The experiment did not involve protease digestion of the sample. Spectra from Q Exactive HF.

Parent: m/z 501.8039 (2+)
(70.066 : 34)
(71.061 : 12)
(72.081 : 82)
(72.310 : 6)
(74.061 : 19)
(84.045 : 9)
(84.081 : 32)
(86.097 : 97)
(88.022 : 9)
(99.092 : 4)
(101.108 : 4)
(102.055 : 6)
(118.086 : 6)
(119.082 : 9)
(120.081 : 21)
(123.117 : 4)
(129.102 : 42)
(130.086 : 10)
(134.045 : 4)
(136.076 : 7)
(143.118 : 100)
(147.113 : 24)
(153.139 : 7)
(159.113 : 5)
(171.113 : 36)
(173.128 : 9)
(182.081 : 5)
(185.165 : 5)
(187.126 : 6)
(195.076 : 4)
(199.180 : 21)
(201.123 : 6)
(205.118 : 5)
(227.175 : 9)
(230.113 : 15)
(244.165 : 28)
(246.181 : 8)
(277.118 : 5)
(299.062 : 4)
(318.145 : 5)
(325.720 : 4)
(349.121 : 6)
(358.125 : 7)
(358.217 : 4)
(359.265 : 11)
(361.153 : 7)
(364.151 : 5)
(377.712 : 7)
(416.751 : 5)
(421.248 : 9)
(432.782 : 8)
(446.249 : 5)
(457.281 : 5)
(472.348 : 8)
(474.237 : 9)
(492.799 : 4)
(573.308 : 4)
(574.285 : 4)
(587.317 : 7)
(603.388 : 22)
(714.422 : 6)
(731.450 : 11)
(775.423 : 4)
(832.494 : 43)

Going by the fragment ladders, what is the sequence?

The precursor, m/z 501.8039 with charge state 2+, has neutral mass 1001.593 Da.

Start at 19.018 (water plus a proton) and follow the y series from the C-terminus:
y1 147.113: +128.095 = K
y2 246.181: +99.068 = V
y3 359.265: +113.084 = L/I
y4 472.348: +113.083 = L/I
y5 603.388: +131.040 = M
y6 731.450: +128.062 = Q
y7 832.494: +101.044 = T
MH+ exceeds the last y ion by 170.11, corresponding to a gap that may be A + V, or G + L/I (this step gives no order)

So far the sequence reads [gap 170.11]TQMLLVK, with masses in place of the unread parts. Leu and Ile weigh the same, so both are written L.

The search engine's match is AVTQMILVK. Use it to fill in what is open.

Gap 170.11 -> AV (170.106)
The whole peptide comes to 1001.594 Da, against 1001.593 measured.

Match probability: 0.99
Peak labels:
mz,ion
72.081,imm(V)
74.061,imm(T)
84.045,imm(Q-NH3)
84.081,imm(K-NH3)
86.097,imm(L/I)
101.108,imm(K)
129.102,y1-H2O+
130.086,y1-NH3+
143.118,a2+
147.113,y1+
171.113,b2+
173.128,internal-VT-CO
199.180,internal-IL-CO
201.123,internal-VT
227.175,internal-IL
230.113,internal-TQ
244.165,a3+
246.181,y2+
358.217,internal-MIL
359.265,y3+
361.153,internal-TQM
416.751,y7++
457.281,y8-H2O++
472.348,y4+
474.237,internal-TQMI
492.799,precursor-H2O++
603.388,y5+
714.422,y6-NH3+
731.450,y6+
832.494,y7+